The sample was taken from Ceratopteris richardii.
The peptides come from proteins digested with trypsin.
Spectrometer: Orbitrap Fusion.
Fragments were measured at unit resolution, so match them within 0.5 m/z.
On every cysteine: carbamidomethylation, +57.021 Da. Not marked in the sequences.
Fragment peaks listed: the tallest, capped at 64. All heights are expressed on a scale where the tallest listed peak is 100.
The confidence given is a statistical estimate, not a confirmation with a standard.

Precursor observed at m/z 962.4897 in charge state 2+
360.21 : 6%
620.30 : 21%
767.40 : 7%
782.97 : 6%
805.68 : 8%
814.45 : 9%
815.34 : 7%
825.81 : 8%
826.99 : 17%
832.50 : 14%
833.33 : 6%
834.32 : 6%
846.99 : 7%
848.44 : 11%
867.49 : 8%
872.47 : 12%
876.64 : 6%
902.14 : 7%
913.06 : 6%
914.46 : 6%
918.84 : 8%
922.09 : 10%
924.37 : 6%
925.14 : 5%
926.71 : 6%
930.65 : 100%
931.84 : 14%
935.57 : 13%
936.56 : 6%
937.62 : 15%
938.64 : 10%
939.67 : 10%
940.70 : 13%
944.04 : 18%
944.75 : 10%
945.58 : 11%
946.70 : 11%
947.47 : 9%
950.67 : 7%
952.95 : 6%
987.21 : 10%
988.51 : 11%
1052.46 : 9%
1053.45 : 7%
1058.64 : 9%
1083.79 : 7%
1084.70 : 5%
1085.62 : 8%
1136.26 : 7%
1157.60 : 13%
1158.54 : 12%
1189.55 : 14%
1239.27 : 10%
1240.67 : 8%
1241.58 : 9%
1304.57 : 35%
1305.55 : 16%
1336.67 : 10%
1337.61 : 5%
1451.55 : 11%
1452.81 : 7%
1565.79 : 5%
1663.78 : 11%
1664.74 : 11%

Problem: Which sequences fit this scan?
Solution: LFVLDFHDAVM[Oxidation]PYVNK
Confidence: very high

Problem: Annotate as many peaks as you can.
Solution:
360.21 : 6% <n/a>
620.30 : 21% <y5>
767.40 : 7% <y6>
782.97 : 6% <n/a>
805.68 : 8% <n/a>
814.45 : 9% <n/a>
815.34 : 7% <n/a>
825.81 : 8% <n/a>
826.99 : 17% <n/a>
832.50 : 14% <y14^2+ or b14^2+>
833.33 : 6% <n/a>
834.32 : 6% <n/a>
846.99 : 7% <n/a>
848.44 : 11% <y7-H2O>
867.49 : 8% <n/a>
872.47 : 12% <b7>
876.64 : 6% <n/a>
902.14 : 7% <n/a>
913.06 : 6% <n/a>
914.46 : 6% <n/a>
918.84 : 8% <n/a>
922.09 : 10% <n/a>
924.37 : 6% <n/a>
925.14 : 5% <n/a>
926.71 : 6% <n/a>
930.65 : 100% <n/a>
931.84 : 14% <n/a>
935.57 : 13% <n/a>
936.56 : 6% <n/a>
937.62 : 15% <y8>
938.64 : 10% <y8 M+1>
939.67 : 10% <n/a>
940.70 : 13% <n/a>
944.04 : 18% <n/a>
944.75 : 10% <n/a>
945.58 : 11% <n/a>
946.70 : 11% <n/a>
947.47 : 9% <n/a>
950.67 : 7% <n/a>
952.95 : 6% <n/a>
987.21 : 10% <n/a>
988.51 : 11% <n/a>
1052.46 : 9% <y9>
1053.45 : 7% <y9 M+1>
1058.64 : 9% <b9>
1083.79 : 7% <n/a>
1084.70 : 5% <n/a>
1085.62 : 8% <n/a>
1136.26 : 7% <n/a>
1157.60 : 13% <b10>
1158.54 : 12% <b10 M+1>
1189.55 : 14% <y10>
1239.27 : 10% <n/a>
1240.67 : 8% <n/a>
1241.58 : 9% <n/a>
1304.57 : 35% <b11>
1305.55 : 16% <b11 M+1>
1336.67 : 10% <y11>
1337.61 : 5% <y11 M+1>
1451.55 : 11% <y12>
1452.81 : 7% <n/a>
1565.79 : 5% <n/a>
1663.78 : 11% <y14 or b14>
1664.74 : 11% <n/a>

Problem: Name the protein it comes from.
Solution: Lipoxygenase (KP509_38G012900, A0A8T2Q1X5), residues 462 to 477.

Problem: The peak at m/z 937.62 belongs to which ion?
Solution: What appears at m/z 937.62 is y8, namely the last 8 residues (AVMPYVNK), charge 1+.

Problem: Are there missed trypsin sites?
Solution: The peptide contains none.